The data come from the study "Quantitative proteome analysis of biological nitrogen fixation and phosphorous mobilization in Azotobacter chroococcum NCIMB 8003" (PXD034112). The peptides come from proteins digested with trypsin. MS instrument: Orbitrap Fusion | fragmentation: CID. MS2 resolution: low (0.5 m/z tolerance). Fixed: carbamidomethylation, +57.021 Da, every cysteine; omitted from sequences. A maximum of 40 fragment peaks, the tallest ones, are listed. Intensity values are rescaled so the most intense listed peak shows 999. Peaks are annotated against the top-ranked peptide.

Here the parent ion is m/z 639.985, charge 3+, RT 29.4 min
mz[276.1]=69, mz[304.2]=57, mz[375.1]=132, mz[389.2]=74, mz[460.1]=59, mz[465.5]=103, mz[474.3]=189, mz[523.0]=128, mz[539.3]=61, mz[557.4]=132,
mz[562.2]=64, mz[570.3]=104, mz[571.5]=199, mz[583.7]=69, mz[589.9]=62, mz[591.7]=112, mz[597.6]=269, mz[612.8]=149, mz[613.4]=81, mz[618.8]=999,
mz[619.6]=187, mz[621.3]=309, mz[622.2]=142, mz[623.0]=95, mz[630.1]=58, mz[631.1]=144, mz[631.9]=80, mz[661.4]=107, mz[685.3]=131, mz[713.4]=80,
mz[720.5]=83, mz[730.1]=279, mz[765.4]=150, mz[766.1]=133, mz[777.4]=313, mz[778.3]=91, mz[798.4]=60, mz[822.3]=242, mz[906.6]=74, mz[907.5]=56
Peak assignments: 304.2 -> y2 +ER, 375.1 -> y3 +A, 474.3 -> y4 +V, 621.3 -> y5 +M(ox), 720.5 -> y6 +V, 777.4 -> y7 +G, 906.6 -> y8 +E, 661.4 -> y12^2, 730.1 -> y13^2 +H, 765.4 -> y14^2 +A, 822.3 -> y15^2 +L, 276.1 -> b3 +GAM(ox), 389.2 -> b4 +L, 460.1 -> b5 +A, 571.5 -> b11^2, 597.6 -> y11^2 or y16^3, 622.2 -> y5 13C, 778.3 -> y7 13C
Interpretation: GAM(ox)LAHKASEEGVM(ox)VAER, probability 99%
Chemical formula: C78H132N24O28S2
Calculated mass: 1916.9084 Da
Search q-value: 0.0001
Precursor neutral mass: 1916.933 Da
Order not shown by the fragments: G1-M3, K7-E10, E17-R18